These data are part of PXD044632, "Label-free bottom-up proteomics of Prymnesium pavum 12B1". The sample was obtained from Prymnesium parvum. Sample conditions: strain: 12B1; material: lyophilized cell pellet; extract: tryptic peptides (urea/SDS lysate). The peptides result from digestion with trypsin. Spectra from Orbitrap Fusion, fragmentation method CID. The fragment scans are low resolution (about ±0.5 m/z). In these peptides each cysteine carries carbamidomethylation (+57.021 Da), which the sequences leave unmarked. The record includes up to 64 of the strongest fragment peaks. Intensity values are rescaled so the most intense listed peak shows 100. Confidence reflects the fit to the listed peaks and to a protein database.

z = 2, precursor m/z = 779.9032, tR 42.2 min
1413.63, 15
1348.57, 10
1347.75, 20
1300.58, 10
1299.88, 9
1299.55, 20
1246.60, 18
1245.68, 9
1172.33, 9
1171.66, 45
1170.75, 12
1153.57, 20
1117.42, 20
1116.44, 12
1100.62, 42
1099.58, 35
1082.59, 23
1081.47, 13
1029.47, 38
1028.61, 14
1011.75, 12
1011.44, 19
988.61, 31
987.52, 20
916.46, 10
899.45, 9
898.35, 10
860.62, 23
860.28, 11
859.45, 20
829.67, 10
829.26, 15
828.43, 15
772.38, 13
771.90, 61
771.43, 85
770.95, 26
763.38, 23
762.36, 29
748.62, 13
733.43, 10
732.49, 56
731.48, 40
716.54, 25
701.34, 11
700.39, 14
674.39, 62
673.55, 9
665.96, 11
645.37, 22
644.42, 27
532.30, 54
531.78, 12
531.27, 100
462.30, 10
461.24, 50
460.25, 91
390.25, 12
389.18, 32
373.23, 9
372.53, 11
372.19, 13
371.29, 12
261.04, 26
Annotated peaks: {"261.04": "y2+", "389.18": "y3+", "460.25": "y4+", "531.27": "y5+", "644.42": "y6+", "731.48": "y7+", "859.45": "y8+", "987.52": "y9+", "1116.44": "y10+", "1245.68": "y11+", "700.39": "b6+", "828.43": "b7+", "1028.61": "b9+", "1099.58": "b10+", "371.29": "y3-H2O+", "372.19": "y3-NH3+", "898.35": "b8-NH3+", "1011.44": "b9-NH3+", "1081.47": "b10-H2O+", "1082.59": "b10-NH3+", "1153.57": "b11-NH3+", "770.95": "prec-H2O++", "390.25": "y3+ iso1", "860.28": "y8+ iso1"}
Possible identities:
* VLTEEQQSLAAQNK, near certain
Modified residues: none
Molecular formula: C65H111N19O25
Calculated mass: 1557.7999 Da
Precursor error: -5.1 ppm
Intensity explained: 39%
Bond coverage: 10 of 13
Protein: Chromatin-remodeling complex ATPase (AB1Y20_006563, A0AB34IYG2)
Residues: 163-176
Protein's organism: Prymnesium parvum
Precursor neutral mass: 1557.792 Da
Residues whose order the peaks leave open: V1-T3, N13-K14